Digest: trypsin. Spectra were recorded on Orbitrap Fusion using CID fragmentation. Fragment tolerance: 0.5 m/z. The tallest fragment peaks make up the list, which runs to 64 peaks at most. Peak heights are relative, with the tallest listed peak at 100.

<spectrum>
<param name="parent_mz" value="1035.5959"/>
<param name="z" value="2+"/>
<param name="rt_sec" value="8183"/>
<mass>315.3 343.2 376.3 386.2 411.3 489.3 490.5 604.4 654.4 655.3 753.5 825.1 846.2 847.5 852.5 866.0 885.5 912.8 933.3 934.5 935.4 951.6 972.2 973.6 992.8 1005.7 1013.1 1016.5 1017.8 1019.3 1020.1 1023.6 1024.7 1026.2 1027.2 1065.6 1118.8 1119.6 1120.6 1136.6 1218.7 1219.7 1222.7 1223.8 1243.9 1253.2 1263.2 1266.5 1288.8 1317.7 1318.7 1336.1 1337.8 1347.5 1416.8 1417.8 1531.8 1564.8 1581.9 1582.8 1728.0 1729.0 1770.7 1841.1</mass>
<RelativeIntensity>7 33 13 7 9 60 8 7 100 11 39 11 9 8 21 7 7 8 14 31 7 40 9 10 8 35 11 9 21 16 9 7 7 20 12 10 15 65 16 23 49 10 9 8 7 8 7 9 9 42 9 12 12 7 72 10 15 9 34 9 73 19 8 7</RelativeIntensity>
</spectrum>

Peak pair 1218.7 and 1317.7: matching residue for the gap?
Gap 99.0: valine (V), residue mass 99.1.

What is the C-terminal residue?
Lysine, K.

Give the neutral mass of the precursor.
M = (m/z − 1.00728) × 2 = 2069.177 Da.

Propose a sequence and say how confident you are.
[+229.1629]-LPVDVVVNASNEDLK[+229.1629] - very strong, 99%

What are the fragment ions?
315.3 -> a1+ | 343.2 -> b1+ | 376.3 -> y1+ | 489.3 -> y2+ | 490.5 -> y2+ isotope | 604.4 -> y3+ | 654.4 -> b4+ | 655.3 -> b4+ isotope | 753.5 -> b5+ | 847.5 -> y5+ | 852.5 -> b6+ | 934.5 -> y6+ | 935.4 -> y6+ isotope | 951.6 -> b7+ | 1005.7 -> y7+ | 1065.6 -> b8+ | 1118.8 -> b9-H2O+ | 1119.6 -> y8+ | 1120.6 -> y8+ isotope | 1136.6 -> b9+ | 1218.7 -> y9+ | 1219.7 -> y9+ isotope | 1223.8 -> b10+ | 1317.7 -> y10+ | 1318.7 -> y10+ isotope | 1337.8 -> b11+ | 1416.8 -> y11+ | 1417.8 -> y11+ isotope | 1531.8 -> y12+ | 1564.8 -> b13-NH3+ | 1581.9 -> b13+ | 1582.8 -> b13+ isotope | 1728.0 -> y14+ | 1729.0 -> y14+ isotope

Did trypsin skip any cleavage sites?
No missed cleavages.

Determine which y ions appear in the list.
y1, y2, y3, y5, y6, y7, y8, y9, y10, y11, y12 and y14.

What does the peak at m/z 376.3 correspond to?
It is y1+ at m/z 376.3: the last residue (K), charge 1+.

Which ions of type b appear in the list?
b1, b4, b5, b6, b7, b8, b9, b10, b11 and b13.